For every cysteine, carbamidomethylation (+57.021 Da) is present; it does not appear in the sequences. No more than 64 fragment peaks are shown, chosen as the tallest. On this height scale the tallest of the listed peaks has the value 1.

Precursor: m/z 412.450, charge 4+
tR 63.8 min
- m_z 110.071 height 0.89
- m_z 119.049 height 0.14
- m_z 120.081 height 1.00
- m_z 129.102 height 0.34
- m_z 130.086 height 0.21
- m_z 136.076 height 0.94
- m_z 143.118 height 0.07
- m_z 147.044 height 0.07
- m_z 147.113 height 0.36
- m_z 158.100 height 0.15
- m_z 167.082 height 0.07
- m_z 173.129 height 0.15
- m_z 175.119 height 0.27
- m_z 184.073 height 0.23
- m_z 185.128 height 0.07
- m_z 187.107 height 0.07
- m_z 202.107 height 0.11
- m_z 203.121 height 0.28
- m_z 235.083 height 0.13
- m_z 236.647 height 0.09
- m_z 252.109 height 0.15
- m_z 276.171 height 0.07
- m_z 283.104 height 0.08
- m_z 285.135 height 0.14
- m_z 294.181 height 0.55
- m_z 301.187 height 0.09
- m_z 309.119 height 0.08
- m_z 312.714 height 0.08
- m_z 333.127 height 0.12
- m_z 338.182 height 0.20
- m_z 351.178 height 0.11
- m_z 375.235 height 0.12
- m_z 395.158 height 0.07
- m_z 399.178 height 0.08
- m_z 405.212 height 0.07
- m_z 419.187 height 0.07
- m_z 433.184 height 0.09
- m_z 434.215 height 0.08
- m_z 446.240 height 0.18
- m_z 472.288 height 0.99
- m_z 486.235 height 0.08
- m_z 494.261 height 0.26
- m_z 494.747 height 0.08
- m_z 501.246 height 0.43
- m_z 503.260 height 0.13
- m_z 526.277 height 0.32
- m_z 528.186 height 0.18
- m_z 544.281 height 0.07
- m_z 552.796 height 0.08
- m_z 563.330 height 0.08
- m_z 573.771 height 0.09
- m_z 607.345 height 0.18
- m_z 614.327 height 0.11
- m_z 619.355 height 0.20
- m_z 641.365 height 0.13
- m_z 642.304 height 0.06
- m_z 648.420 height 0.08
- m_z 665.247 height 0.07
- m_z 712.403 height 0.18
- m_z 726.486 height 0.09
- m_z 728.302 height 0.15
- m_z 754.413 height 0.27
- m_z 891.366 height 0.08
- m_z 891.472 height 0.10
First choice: YSLHGSMDHFPSLR
Estimated confidence: very high, 99%
PTMs: none | Chemical formula: C73H107N21O21S | Calculated monoisotopic mass: 1645.7671 Da | Share of listed intensity explained: 44% | Source protein: Tyrosine-protein kinase JAK1 (Jak1, P52332) | Position in protein: 506-519
Annotation:
110.071  H immonium
120.081  F immonium
136.076  Y immonium
175.119  y1
236.647  y4^2
285.135  internal HF
338.182  internal SLH
375.235  y3
472.288  y4
501.246  b4
573.771  y10^2
619.355  y5
642.304  y11^2
891.366  b8
Probably co-isolated: MVNHFIAEFK/3 at m/z 412.55, with y1 147.113, y2 294.181, y4 494.261, y5 607.345, y6 754.413, y7 891.472

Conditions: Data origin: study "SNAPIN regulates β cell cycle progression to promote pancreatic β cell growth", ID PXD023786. Organism: Mus musculus. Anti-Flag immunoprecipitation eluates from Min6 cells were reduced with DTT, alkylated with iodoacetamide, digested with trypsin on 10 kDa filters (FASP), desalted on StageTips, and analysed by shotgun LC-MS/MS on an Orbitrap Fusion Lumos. Sample conditions: strain: Min6; material: pancreatic beta cell line cells; treatment: anti-Flag pull-down; extract: Flag immunoprecipitation eluate. Cleavage enzyme: trypsin. Mass spectrometer Orbitrap Fusion Lumos, fragmentation HCD.